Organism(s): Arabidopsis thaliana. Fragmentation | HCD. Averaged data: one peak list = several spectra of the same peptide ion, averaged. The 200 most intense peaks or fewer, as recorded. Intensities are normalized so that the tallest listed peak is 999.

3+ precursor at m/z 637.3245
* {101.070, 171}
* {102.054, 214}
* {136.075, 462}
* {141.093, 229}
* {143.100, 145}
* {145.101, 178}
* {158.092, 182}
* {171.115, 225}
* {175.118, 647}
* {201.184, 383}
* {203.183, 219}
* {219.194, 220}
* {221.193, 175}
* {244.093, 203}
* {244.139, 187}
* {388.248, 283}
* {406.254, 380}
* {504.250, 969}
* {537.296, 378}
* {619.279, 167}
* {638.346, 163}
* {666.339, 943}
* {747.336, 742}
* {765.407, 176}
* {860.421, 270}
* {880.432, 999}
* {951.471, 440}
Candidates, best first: {"(+304.21)-TMEVDAVIGADGANSR": "99%"}
Share of listed intensity explained: 73%
Protein: Geranylgeranyl diphosphate reductase, chloroplastic (CHLP, Q9CA67)
Protein's organism: Arabidopsis thaliana
Matched peaks:
102.054 → Imm-E
158.092 → y1-NH3
171.115 → internal AV
175.118 → y1
244.093 → internal GAD
244.139 → y2-H2O
406.254 → b1
504.250 → y5
537.296 → b2
619.279 → y6
666.339 → b3
747.336 → y8
765.407 → b4
860.421 → y9
880.432 → b5
951.471 → b6